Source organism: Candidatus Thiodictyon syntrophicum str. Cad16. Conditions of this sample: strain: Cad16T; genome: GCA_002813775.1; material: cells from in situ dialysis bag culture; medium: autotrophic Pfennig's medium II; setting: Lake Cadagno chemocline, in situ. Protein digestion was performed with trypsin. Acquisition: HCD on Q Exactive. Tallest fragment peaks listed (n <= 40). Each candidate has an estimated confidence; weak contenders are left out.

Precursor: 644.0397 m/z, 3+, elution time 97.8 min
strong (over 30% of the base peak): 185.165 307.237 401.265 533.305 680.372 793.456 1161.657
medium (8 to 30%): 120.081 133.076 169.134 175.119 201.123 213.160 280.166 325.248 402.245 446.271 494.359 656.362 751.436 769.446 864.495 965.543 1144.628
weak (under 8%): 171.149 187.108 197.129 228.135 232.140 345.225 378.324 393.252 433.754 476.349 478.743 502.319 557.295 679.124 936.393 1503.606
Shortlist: {"VLTDLNLPVTALFSTLGR": "high"}
Modified residues: none; Chemical formula: C88H148N22O26; Monoisotopic mass: 1929.0935 Da; Matched intensity: 67%; Backbone bonds with an ion: 13 of 17; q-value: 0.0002; Protein: Uptake hydrogenase large subunit (THSYN_28235, A0A2K8UFX1); Protein's organism: Candidatus Thiodictyon; Order not fixed by the main ion series: V1-L2, T3-D4, L5-N6, P8-V9
Assigned peaks:
680.372,y6
533.305,y5
793.456,y7
1161.657,y11
185.165,a2
965.543,y9
769.446,b7
864.495,y8
446.271,y4
169.134,PV-CO internal
120.081,immonium F
213.160,b2
656.362,b6
1144.628,y11-NH3
175.119,y1
751.436,y14²⁺
201.123,VT internal
345.225,y3
232.140,y2
197.129,PV internal
228.135,LN internal